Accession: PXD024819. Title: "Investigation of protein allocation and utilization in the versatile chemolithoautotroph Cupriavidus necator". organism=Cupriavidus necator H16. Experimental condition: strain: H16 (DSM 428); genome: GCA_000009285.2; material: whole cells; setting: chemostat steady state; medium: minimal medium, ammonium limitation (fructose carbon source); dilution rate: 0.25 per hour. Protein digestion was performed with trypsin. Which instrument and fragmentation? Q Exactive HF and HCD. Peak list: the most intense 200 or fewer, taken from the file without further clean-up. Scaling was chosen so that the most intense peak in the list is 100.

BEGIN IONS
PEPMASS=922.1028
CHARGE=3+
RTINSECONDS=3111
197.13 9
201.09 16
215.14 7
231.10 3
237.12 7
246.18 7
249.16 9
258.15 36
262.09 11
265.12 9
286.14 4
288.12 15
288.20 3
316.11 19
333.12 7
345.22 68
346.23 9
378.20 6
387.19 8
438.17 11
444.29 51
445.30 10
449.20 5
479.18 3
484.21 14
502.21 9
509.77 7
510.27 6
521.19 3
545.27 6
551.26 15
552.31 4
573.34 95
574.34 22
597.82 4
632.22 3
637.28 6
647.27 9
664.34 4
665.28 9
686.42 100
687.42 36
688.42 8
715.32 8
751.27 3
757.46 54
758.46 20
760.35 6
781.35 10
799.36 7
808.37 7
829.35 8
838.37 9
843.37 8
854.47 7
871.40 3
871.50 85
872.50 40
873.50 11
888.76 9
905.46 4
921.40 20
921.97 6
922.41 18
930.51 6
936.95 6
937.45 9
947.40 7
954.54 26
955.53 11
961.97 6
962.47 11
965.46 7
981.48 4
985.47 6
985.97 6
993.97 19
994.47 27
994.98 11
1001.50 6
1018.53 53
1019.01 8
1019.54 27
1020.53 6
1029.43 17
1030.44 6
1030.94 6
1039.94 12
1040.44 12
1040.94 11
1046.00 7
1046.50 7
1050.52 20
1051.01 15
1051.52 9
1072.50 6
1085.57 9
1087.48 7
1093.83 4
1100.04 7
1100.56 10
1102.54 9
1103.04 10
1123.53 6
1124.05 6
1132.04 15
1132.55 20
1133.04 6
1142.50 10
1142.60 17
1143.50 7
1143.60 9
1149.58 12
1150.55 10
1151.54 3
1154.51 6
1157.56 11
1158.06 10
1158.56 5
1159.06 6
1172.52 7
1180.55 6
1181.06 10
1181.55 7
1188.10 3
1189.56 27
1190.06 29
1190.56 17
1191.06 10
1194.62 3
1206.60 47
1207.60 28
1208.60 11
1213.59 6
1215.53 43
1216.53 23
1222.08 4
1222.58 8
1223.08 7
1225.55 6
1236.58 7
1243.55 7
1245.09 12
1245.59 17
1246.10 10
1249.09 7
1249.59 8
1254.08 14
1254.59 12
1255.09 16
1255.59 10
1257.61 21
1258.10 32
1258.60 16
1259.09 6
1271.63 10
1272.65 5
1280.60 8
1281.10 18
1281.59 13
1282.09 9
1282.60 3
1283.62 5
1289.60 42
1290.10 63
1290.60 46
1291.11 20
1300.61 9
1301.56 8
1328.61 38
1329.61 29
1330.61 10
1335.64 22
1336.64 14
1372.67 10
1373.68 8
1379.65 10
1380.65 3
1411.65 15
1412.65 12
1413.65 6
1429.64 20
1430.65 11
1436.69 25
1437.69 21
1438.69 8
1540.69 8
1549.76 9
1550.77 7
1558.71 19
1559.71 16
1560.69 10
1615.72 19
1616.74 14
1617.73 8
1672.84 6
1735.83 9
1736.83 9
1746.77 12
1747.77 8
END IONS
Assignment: SVAEDYLGGHGEITEGMM(ox)NAIEVGIR [very strong, 99%]
Calculated mass: 2763.2844 Da | Matched intensity: 82% | Bond coverage: 22 of 25 | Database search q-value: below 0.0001 | Species: Cupriavidus necator | Neutral mass: 2763.287 Da | Order not fixed by the main ion series: S1-V2, G11-E12, I25-R26
Fragment annotation: [(686.42, "y6"), (573.34, "y5"), (871.50, "y8"), (345.22, "y3"), (1290.10, "y24(2+) isotope"), (757.46, "y7"), (1018.53, "y9"), (444.29, "y4"), (1206.60, "y11"), (1290.60, "y24(2+) 2nd isotope"), (1215.53, "b12"), (1289.60, "y24(2+)"), (872.50, "y8 isotope"), (1328.61, "b13"), (258.15, "b3"), (687.42, "y6 isotope"), (1258.10, "y24-64(2+) isotope"), (1190.06, "y22(2+) isotope"), (1329.61, "b13 isotope"), (1207.60, "y11 isotope"), (1019.54, "y9 isotope"), (1189.56, "y22(2+)"), (994.47, "y19(2+) isotope"), (954.54, "y9-64"), (1436.69, "y13"), (1216.53, "b12 isotope"), (1335.64, "y12"), (574.34, "y5 isotope"), (1437.69, "y13 isotope"), (1257.61, "y24-64(2+)"), (1132.55, "y21(2+) isotope"), (1291.11, "y24(2+) 3rd isotope"), (1050.52, "y20(2+)"), (1429.64, "b14"), (758.46, "y7 isotope"), (993.97, "y19(2+)"), (316.11, "internal-AED"), (1558.71, "b15"), (1615.72, "b16"), (1281.10, "y24-17(2+)"), (1190.56, "y22(2+) 2nd isotope"), (1142.60, "y11-64"), (1258.60, "y24-64(2+) 2nd isotope"), (1559.71, "b15 isotope"), (1255.09, "y23(2+) 2nd isotope"), (201.09, "internal-AE"), (1411.65, "b14-18"), (1132.04, "y21(2+)"), (288.12, "internal-TEG"), (1051.01, "y20(2+) isotope"), (484.21, "b5-18"), (1336.64, "y12 isotope"), (1616.74, "b16 isotope"), (1254.08, "y23(2+)"), (1281.59, "y24-17(2+) isotope"), (1040.44, "b20(2+) isotope"), (1254.59, "y23(2+) isotope"), (1149.58, "y10"), (1746.77, "b17"), (1039.94, "b20(2+)"), (1412.65, "b14-18 isotope"), (873.50, "y8 2nd isotope"), (994.98, "y19(2+) 2nd isotope"), (955.53, "y9-64 isotope"), (1430.65, "b14 isotope"), (962.47, "y19-64(2+) isotope"), (1157.56, "y22-64(2+)"), (262.09, "internal-M(ox)N"), (1040.94, "b20(2+) 2nd isotope"), (1208.60, "y11 2nd isotope"), (1158.06, "y22-64(2+) isotope"), (445.30, "y4 isotope"), (1191.06, "y22(2+) 3rd isotope"), (1181.06, "y22-17(2+)"), (1271.63, "y12-64"), (1330.61, "b13 2nd isotope"), (1255.59, "y23(2+) 3rd isotope"), (665.28, "b6"), (647.27, "b6-18"), (1051.52, "y20(2+) 2nd isotope"), (197.13, "internal-IT-18"), (1549.76, "y14"), (1735.83, "y16"), (1282.09, "y24-17(2+) 2nd isotope"), (1085.57, "y10-64"), (1143.60, "y11-64 isotope"), (502.21, "b5"), (937.45, "y17(2+) isotope"), (346.23, "y3 isotope"), (1736.83, "y16 isotope"), (1222.58, "y23-64(2+) isotope"), (1438.69, "y13 2nd isotope"), (1280.60, "y24-18(2+)"), (1617.73, "b16 2nd isotope"), (688.42, "y6 2nd isotope"), (387.19, "b4"), (1540.69, "b15-18"), (1747.77, "b17 isotope"), (947.40, "b18(2+)"), (333.12, "internal-M(ox)NA"), (808.37, "b16(2+)"), (1223.08, "y23-64(2+) 2nd isotope"), (1550.77, "y14 isotope"), (215.14, "internal-IT"), (1087.48, "b21-18(2+)"), (1100.04, "y21-64(2+)"), (799.36, "b16-18(2+)"), (854.47, "y8-17"), (509.77, "y9(2+)"), (965.46, "y18(2+)"), (1181.55, "y22-17(2+) isotope"), (1020.53, "y9 2nd isotope"), (510.27, "y9(2+) isotope"), (1259.09, "y24-64(2+) 3rd isotope"), (1001.50, "y9-17"), (637.28, "a6"), (985.47, "y19-17(2+)"), (1180.55, "y22-18(2+)"), (1123.53, "y21-17(2+)"), (1159.06, "y22-64(2+) 3rd isotope"), (961.97, "y19-64(2+)"), (760.35, "b7-18"), (985.97, "y19-17(2+) isotope"), (936.95, "y17(2+)"), (1133.04, "y21(2+) 2nd isotope"), (1413.65, "b14-18 2nd isotope"), (1124.05, "y21-17(2+) isotope"), (449.20, "internal-DYLG"), (1158.56, "y22-64(2+) 2nd isotope"), (286.14, "internal-EVG"), (1222.08, "y23-64(2+)"), (231.10, "internal-TE"), (1282.60, "y24-17(2+) 3rd isotope"), (288.20, "y2"), (479.18, "internal-AEDY")]